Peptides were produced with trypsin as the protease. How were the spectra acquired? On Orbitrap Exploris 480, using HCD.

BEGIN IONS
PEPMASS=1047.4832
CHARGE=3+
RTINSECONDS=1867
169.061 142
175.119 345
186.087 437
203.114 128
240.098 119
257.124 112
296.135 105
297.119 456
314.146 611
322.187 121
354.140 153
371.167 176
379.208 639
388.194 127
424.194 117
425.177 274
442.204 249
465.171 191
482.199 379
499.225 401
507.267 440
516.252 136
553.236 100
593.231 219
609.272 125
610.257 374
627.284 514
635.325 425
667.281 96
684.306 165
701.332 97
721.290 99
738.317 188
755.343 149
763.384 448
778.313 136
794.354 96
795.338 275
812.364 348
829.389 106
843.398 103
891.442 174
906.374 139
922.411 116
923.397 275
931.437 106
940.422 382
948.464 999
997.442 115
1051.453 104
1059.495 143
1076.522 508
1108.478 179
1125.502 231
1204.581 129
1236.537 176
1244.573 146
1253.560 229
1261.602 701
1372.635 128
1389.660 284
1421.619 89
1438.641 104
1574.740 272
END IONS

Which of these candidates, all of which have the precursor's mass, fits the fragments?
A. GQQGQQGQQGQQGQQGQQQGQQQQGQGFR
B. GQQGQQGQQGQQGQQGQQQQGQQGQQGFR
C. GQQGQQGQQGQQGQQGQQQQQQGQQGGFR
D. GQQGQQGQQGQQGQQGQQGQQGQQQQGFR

(D)

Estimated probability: 0.99
Fragment matches: 948.464 is y8, 1261.602 is y11, 379.208 is y3, 314.146 is b3, 627.284 is b6, 1076.522 is y9, 297.119 is b3-NH3, 763.384 is y6, 507.267 is y4, 186.087 is b2, 635.325 is y5, 499.225 is b5, 940.422 is b9, 482.199 is b5-NH3, 610.257 is b6-NH3, 812.364 is b8, 175.119 is y1, 1389.660 is y12, 795.338 is b8-NH3, 923.397 is b9-NH3, 1574.740 is y14, 442.204 is int(QQGQ), 1125.502 is b11, 1253.560 is b12, 1108.478 is b11-NH3, 371.167 is b4, 1236.537 is b12-NH3, 891.442 is y7, 684.306 is b7, 354.140 is b4-NH3, 1244.573 is y11-NH3, 1059.495 is y9-NH3, 169.061 is b2-NH3, 1204.581 is y10, 1372.635 is y12-NH3, 609.272 is b6-H2O, 322.187 is y2, 922.411 is b9-H2O, 997.442 is b10, 257.124 is int(QQ), 931.437 is y8-NH3, 296.135 is b3-H2O, 1438.641 is b14, 843.398 is y15-NH3²⁺, 794.354 is b8-H2O, 667.281 is b7-NH3, 1421.619 is b14-NH3